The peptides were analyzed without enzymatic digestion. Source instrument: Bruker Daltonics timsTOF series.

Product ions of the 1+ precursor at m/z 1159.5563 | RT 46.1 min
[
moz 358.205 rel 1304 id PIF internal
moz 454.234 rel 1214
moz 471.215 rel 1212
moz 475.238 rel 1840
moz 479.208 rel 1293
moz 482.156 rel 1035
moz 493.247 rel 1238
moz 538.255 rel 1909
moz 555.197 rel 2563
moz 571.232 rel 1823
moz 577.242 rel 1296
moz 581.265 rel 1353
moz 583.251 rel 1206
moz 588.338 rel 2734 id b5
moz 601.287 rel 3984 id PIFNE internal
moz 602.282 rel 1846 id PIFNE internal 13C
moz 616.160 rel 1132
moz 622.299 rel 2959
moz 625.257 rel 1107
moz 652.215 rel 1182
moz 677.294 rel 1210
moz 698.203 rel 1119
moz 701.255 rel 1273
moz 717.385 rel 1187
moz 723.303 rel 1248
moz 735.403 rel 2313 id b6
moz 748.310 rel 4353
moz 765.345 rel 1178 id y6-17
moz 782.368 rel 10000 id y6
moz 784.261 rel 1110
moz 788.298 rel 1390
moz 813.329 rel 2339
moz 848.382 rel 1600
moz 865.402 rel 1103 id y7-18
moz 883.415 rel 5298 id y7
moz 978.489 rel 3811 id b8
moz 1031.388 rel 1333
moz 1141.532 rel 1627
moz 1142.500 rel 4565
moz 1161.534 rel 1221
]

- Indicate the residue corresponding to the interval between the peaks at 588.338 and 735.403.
  A residue mass of 147.068, that of phenylalanine (F), matches the observed gap of 147.065.

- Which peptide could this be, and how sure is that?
  IYTPIFNEY
Chance of being right: 99%
Not ruled out: n/a

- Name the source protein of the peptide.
  ADP-ribosylation factor-like protein 2-binding protein (ARL2BP, Q9Y2Y0), residues 61 to 69.

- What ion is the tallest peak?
  The ion at m/z 782.368 is y6, corresponding to the last 6 residues (PIFNEY), charge 1+.

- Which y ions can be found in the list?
  y6 and y7.